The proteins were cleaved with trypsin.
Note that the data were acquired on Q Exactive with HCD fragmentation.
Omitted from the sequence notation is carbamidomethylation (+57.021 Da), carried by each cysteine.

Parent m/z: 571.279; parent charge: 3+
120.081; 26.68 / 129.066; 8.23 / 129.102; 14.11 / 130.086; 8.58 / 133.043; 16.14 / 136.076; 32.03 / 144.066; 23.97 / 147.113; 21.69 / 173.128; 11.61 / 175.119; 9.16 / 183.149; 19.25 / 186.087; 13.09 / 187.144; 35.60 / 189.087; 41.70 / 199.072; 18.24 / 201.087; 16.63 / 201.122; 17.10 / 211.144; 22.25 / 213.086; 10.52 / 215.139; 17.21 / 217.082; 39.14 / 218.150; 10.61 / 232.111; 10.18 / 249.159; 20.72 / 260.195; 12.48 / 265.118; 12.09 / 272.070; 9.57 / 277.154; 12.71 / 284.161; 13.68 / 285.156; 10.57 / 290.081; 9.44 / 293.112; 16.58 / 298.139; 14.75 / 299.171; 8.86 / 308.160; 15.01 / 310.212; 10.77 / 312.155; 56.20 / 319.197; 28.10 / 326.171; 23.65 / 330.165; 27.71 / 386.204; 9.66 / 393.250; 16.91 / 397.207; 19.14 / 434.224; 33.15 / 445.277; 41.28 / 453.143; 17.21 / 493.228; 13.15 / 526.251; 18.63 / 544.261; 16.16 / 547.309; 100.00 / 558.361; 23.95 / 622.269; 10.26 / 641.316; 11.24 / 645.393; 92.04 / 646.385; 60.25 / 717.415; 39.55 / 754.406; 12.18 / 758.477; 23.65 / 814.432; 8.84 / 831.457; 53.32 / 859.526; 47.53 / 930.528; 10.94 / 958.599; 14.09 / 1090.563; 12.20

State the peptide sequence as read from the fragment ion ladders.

The precursor at m/z 571.279, charge 3+, has a neutral mass of 1710.815 Da.

y ladder from the C-terminus, baseline water + proton = 19.018:
y1 147.113: +128.095 = K
y2 218.150: +71.037 = A
y3 319.197: +101.047 = T
y4 434.224: +115.027 = D
y5 547.309: +113.085 = L/I
y7 717.415: +170.106 = a gap that fits A + V, or G + L/I (order open)
y8 831.457: +114.042 = N
y9 930.528: +99.071 = V
y10 1090.563: +160.035 = C(+57.02)
Step from the last y ion to MH+: 621.26 = residues not identified by this step

b ions: N-terminus first, starting mass one proton (1.007):
b2 217.082: +216.075 = a gap that fits D + T, or E + S (order open)
b3 330.165: +113.083 = L/I
b4 493.228: +163.063 = Y
b5 622.269: +129.041 = E

The steps fix <gap 216.075>LYECVN<gap 170.106>LDTAK, where a mass stands for residues that they leave open. Any L could be I.

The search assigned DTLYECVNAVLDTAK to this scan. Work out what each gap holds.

216.075 Da is DT, whose residues add up to 216.075.
170.106 Da is AV, whose residues add up to 170.106.
Total: 1710.813 Da calculated, 1710.815 Da from the precursor.

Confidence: 99%
Assigned peaks: 129.102 (y(1)-18) | 130.086 (y(1)-17) | 133.043 (C(cam) immonium) | 136.076 (Y immonium) | 147.113 (y(1)) | 186.087 (int. NA) | 187.144 (int. TL-28) | 189.087 (a(2)) | 199.072 (b(2)-18) | 201.122 (y(2)-17) | 215.139 (int. TL) | 217.082 (b(2)) | 218.150 (y(2)) | 249.159 (int. LY-28) | 265.118 (int. YE-28) | 272.070 (int. EC-18) | 277.154 (int. LY) | 285.156 (int. VNA) | 290.081 (int. EC) | 293.112 (int. YE) | 312.155 (b(3)-18) | 319.197 (y(3)) | 330.165 (b(3)) | 434.224 (y(4)) | 453.143 (int. YEC) | 493.228 (b(4)) | 547.309 (y(5)) | 622.269 (b(5)) | 717.415 (y(7)) | 814.432 (y(8)-17) | 831.457 (y(8)) | 930.528 (y(9)) | 1090.563 (y(10))